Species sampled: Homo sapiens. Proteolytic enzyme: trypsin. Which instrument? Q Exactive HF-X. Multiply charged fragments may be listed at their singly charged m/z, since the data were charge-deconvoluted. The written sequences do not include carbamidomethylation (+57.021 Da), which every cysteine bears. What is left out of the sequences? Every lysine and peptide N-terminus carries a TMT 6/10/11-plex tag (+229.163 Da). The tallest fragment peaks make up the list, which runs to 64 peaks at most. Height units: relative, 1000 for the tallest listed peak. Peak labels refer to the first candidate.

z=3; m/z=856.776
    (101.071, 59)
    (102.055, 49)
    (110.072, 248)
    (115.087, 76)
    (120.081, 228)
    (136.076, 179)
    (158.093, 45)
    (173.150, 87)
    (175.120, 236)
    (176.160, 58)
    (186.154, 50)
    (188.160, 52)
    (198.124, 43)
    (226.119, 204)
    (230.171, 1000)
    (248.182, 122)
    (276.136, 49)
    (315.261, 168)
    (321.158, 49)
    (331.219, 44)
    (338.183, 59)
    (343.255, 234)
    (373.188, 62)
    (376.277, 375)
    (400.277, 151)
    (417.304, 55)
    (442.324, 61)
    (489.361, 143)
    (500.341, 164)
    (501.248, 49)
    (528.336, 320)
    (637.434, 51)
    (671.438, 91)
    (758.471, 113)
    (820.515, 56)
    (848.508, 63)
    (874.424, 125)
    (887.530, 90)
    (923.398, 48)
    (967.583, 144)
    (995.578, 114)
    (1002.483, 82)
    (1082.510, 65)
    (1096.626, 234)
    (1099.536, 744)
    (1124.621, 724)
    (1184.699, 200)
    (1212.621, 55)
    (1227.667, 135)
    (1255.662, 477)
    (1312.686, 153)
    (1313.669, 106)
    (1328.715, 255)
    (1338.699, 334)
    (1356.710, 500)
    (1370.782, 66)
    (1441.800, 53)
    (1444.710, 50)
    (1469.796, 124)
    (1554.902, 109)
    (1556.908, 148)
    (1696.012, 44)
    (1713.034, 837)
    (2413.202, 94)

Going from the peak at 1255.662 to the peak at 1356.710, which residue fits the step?
For a gap of 101.048, the match is threonine (T), with residue mass 101.048.

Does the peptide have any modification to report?
No reportable modification.

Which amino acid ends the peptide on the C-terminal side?
Arginine (R)

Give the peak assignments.
m/z 175.120: y1
m/z 338.183: y2
m/z 874.424: y6
m/z 1002.483: y7
m/z 1099.536: y8
m/z 1212.621: y9
m/z 1313.669: y10
m/z 1444.710: y11
m/z 331.219: b1
m/z 848.508: b3
m/z 995.578: b4
m/z 1124.621: b5
m/z 1255.662: b6
m/z 1356.710: b7
m/z 1469.796: b8
m/z 158.093: y1-NH3
m/z 321.158: y2-NH3
m/z 1082.510: y8-NH3
m/z 1338.699: b7-H2O
m/z 820.515: a3
m/z 967.583: a4
m/z 1096.626: a5
m/z 1227.667: a6
m/z 1328.715: a7
m/z 1441.800: a8
m/z 198.124: int(PQ-CO)
m/z 226.119: int(PQ)
m/z 276.136: int(QF)
m/z 373.188: int(PQF)
m/z 501.248: int(PQFQ)
m/z 101.071: imm. Q
m/z 102.055: imm. E
m/z 120.081: imm. F
m/z 136.076: imm. Y
m/z 230.171: intact tag

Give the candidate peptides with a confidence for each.
TKCFEMTIPQFQNFYR
How sure: confident, 99%

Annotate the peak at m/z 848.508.
It is b3 at m/z 848.508: the first 3 residues (TKC), charge 1+.

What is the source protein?
COMM domain-containing protein 6 (COMMD6, Q7Z4G1), residues 58 to 73.

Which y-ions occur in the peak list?
y1, y2, y6, y7, y8, y9, y10 and y11.

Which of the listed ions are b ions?
b1, b3, b4, b5, b6, b7 and b8.